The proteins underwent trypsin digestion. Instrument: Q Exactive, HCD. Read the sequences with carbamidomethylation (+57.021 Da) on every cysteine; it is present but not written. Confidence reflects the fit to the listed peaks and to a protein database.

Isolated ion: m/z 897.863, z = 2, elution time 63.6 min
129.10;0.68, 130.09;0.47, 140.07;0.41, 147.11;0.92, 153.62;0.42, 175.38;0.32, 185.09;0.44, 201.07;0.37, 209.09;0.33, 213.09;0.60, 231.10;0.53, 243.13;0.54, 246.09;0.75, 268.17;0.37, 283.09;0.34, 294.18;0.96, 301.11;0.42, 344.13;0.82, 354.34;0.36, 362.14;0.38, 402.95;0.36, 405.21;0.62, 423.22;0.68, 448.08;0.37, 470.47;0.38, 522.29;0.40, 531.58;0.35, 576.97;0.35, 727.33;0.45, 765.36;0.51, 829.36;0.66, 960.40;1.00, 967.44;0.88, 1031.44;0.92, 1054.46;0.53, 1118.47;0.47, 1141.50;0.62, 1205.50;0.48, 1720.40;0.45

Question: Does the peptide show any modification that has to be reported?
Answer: Yes, the peptide is modified: oxidation on M11.

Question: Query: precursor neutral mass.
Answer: With 1.00728 as the proton mass, (m/z − 1.00728) × 2 = 1793.711 Da.

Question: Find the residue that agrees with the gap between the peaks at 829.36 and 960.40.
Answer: Gap 131.04: methionine (M), residue mass 131.04.

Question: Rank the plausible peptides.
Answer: {"ETMNNSSAMCM(ox)VEFK": "strong, 95%"}

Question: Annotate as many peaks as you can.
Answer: 129.10 (y1-H2O), 130.09 (y1-NH3), 147.11 (y1), 213.09 (b2-H2O), 231.10 (b2), 246.09 (int. MN), 294.18 (y2), 344.13 (b3-H2O), 362.14 (b3), 405.21 (y3-H2O), 423.22 (y3), 522.29 (y4), 765.36 (y6-CH4SO), 829.36 (y6), 960.40 (y7), 967.44 (y8-CH4SO), 1031.44 (y8), 1118.47 (y9), 1141.50 (y10-CH4SO), 1205.50 (y10)

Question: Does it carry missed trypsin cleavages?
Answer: Missed cleavages: none.

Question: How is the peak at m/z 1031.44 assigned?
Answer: The ion observed at m/z 1031.44 is y8. It represents the last 8 residues (AMCMVEFK), charge 1+.

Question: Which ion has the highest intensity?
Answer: At m/z 960.40: y7, corresponding to the last 7 residues (MCMVEFK), charge 1+.